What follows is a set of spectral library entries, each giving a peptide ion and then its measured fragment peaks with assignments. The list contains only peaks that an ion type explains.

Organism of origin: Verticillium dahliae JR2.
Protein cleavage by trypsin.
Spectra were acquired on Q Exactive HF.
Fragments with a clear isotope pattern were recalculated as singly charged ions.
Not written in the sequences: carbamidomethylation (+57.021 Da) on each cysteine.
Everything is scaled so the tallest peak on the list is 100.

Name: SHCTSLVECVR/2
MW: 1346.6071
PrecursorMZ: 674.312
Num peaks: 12
110.072 12 imm H
175.119 12 y1
197.104 20 a2
207.087 4 b2-H2O
225.098 100 b2
385.130 13 b3
434.219 4 y3
563.262 7 y4
662.324 8 y5
862.440 15 y7
963.489 27 y8
1123.524 59 y9
Est. probability: 99%